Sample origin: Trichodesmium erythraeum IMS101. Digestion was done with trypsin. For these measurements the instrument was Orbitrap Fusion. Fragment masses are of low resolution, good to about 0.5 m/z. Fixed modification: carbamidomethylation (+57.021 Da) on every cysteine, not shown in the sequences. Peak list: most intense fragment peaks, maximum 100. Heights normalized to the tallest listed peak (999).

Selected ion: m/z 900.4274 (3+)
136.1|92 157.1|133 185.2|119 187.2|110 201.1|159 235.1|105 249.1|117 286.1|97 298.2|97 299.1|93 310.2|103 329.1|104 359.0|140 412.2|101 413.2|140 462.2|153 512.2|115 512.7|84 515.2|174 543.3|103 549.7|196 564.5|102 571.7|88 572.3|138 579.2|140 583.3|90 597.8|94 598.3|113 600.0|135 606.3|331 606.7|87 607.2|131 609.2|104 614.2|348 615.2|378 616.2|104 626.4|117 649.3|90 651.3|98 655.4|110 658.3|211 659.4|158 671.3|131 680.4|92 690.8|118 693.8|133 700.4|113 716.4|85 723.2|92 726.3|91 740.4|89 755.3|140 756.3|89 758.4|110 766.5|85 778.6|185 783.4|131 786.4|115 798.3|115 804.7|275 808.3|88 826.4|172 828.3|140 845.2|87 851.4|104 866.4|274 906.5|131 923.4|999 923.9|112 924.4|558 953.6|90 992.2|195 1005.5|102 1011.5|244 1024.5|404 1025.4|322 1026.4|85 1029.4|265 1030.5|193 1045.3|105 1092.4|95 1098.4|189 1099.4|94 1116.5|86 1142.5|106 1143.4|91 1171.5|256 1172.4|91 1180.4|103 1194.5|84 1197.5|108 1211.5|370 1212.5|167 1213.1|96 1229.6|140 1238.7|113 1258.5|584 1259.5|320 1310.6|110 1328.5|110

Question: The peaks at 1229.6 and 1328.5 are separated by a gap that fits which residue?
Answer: Observed 98.9, residue mass 99.1, matched to valine (V).

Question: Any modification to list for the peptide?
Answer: No.

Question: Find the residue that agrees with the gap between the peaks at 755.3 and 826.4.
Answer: The peaks are 71.1 apart, matching alanine (A) with residue mass 71.0.

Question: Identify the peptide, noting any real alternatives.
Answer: {"IANDEKQDDISVISFTPAENSDYK": 0.99}

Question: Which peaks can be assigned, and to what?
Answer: 136.1 (Imm-Y), 157.1 (a2), 185.2 (b2), 310.2 (y2), 462.2 (y8^2+), 512.2 (y4), 512.7 (y9^2+), 515.2 (b9^2+ or a5), 543.3 (b5), 571.7 (b10^2+), 609.2 (y5-17), 615.2 (b11^2+), 626.4 (y5), 671.3 (b6), 755.3 (y6), 756.3 (y6 isotope), 808.3 (y7-18), 826.4 (y7), 923.4 (y8), 1024.5 (y9), 1025.4 (y9 isotope), 1029.4 (b9), 1030.5 (b9 isotope), 1142.5 (b10), 1171.5 (y10), 1172.4 (y10 isotope), 1211.5 (b11-18), 1212.5 (b11-18 isotope), 1229.6 (b11), 1258.5 (y11), 1259.5 (y11 isotope), 1310.6 (b12-18), 1328.5 (b12)

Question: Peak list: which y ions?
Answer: y2, y4, y5, y6, y7, y8, y9, y10 and y11.

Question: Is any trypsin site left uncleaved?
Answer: 1, on the C-terminal side of K6.

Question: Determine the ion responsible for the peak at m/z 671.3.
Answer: At m/z 671.3 the ion is b6, which denotes the first 6 residues (IANDEK), charge 1+.

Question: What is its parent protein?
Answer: Uncharacterized protein (Tery_0545, Q118S9), residues 105 to 128.